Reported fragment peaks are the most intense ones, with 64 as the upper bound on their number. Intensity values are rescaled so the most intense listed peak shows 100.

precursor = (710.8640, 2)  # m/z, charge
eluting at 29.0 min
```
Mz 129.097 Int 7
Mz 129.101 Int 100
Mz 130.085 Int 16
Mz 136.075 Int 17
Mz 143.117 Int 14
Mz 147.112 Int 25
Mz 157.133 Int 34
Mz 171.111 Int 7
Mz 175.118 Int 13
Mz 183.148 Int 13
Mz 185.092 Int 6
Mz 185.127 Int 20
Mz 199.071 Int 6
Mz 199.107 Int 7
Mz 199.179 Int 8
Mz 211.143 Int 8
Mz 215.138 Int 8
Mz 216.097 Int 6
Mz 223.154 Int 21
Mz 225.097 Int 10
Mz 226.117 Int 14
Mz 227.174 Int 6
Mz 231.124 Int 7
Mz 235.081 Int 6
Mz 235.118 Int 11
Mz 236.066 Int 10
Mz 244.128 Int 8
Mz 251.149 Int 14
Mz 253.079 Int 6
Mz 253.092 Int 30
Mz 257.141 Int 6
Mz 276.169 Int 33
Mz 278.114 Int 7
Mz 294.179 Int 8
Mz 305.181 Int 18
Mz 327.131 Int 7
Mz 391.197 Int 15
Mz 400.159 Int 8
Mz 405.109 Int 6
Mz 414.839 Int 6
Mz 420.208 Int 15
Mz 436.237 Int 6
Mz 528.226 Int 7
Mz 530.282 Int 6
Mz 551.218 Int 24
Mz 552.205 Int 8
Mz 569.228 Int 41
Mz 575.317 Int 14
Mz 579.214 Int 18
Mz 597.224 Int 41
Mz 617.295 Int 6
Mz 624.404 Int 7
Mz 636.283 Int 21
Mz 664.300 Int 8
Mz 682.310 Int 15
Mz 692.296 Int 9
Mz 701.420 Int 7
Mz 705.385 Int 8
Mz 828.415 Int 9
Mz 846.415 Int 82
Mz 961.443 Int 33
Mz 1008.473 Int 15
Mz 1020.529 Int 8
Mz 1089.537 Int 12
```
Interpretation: AIFKDPITDDGTK
ID confidence: high, 99%
Next best: nothing close
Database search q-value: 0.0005; Stretches of unproven order: A1-I2, P6-I7, T8-D9, G11-T12
Peaks accounted for: 129.10 (y1-H2O) | 130.09 (y1-NH3) | 147.11 (y1) | 157.13 (a2) | 185.13 (b2) | 305.18 (y3) | 391.20 (internal-FKD) | 420.21 (y4) | 575.32 (b5) | 636.28 (y6) | 846.42 (y8) | 961.44 (y9) | 1089.54 (y10)

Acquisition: Source organism: Flavobacterium johnsoniae UW101. Experimental condition: strain: UW101; material: soluble fraction; extract: SDS-PAGE gel bands, trypsin digest. Enzyme: trypsin. Instrument used: Orbitrap Fusion Lumos.